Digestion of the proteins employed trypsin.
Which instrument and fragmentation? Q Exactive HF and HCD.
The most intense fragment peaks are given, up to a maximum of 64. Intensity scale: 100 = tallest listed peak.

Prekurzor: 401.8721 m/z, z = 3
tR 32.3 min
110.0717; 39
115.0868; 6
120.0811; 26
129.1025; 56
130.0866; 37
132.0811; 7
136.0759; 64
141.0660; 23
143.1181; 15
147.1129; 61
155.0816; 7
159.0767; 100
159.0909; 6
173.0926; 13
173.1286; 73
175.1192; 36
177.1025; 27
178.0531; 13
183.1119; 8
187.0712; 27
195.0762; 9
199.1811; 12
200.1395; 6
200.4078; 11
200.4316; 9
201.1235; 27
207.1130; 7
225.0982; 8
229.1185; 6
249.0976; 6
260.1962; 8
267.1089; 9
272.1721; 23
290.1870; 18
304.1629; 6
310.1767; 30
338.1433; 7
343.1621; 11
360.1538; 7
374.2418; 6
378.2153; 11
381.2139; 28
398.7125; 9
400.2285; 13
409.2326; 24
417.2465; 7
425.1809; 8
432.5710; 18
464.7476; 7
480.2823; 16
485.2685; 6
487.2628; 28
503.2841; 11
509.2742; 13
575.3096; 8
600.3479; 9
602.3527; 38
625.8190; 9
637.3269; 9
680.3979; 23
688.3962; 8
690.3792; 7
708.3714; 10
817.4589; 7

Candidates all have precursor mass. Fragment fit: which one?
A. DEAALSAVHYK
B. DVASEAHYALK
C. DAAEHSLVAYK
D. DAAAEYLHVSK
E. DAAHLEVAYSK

C fits best.

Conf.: 0.99
Fragment matches:
mz,ion
159.0767,a2
173.1286,int(SL-CO)
136.0759,Imm-Y
147.1129,y1
129.1025,y1-H2O
110.0717,Imm-H
130.0866,y1-NH3
310.1767,y2
381.2139,y3
187.0712,b2
201.1235,int(SL)
409.2326,y7^2
680.3979,y6
480.2823,y4
509.2742,y9^2
400.2285,y7-H2O^2
267.1089,int(EH)
225.0982,int(HS)
425.1809,int(AEHS)
183.1119,int(SL-H2O)
464.7476,y8-H2O^2
817.4589,y7
249.0976,int(EH-H2O)